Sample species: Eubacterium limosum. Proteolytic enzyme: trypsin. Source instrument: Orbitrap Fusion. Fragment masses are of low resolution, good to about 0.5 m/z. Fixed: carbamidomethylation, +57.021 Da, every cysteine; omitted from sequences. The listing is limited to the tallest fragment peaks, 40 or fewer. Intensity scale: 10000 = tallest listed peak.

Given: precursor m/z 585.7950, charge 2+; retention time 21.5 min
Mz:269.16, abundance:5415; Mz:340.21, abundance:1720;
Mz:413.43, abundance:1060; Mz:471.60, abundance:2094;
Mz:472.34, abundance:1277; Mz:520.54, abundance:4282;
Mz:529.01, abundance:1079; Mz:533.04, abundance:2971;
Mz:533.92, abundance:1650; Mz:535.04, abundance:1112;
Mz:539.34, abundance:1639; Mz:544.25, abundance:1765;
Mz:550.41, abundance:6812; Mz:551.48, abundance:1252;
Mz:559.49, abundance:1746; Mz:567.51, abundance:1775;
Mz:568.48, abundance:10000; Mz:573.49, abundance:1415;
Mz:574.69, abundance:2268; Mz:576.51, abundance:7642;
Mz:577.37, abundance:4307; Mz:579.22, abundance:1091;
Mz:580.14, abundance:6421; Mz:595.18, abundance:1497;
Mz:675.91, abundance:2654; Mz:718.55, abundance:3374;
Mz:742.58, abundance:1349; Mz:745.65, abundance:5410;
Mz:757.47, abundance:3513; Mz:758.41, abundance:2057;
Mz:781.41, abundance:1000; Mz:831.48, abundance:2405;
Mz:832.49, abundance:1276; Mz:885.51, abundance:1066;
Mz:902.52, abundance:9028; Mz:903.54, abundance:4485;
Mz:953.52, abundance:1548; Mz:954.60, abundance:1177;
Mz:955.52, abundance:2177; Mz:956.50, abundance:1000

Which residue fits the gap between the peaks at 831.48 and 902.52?
The two peaks differ by 71.04; this matches alanine (A), residue mass 71.04.

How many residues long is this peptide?
It has 10 residues.

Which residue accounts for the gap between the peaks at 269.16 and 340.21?
With a residue mass of 71.04, alanine (A) matches the gap of 71.05.

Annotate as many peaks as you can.
718.55 y6; 831.48 y7; 902.52 y8; 520.54 y9 2+; 269.16 b2; 340.21 b3; 953.52 b8; 885.51 y8-NH3; 576.51 precursor-H2O 2+; 832.49 y7 isotope; 903.54 y8 isotope; 954.60 b8 isotope

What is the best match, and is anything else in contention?
MHAIEELEAK
Confidence: 0.99